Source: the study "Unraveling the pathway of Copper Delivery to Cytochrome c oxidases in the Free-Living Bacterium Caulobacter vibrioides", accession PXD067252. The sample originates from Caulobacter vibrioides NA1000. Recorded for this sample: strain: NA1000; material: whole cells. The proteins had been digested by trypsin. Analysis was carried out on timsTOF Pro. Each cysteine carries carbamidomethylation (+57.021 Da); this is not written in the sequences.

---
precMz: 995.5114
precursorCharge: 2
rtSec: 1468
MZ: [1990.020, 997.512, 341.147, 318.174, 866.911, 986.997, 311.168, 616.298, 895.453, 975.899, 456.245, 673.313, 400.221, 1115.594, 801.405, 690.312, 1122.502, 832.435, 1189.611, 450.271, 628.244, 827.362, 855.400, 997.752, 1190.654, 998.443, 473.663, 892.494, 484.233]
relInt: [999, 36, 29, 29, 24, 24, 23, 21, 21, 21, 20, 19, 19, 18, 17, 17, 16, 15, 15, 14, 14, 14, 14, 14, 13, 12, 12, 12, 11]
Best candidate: KAEASEGKAPETGVNAFVGK
How sure: probable
Theoretical neutral mass: 1989.0167 Da | Mass error: -4.3 ppm | Share of listed intensity explained: 77% | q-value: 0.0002 | Stretches of unproven order: K1-A4, S5-E6, A9-E11, T12-A16, F17-K20
Ions assigned:
mz,ion
450.271,y4
892.494,y9
1189.611,y12
400.221,b4
616.298,b6
673.313,b7
801.405,b8
311.168,b3-H2O
986.997,precursor-NH3 2+
1990.020,precursor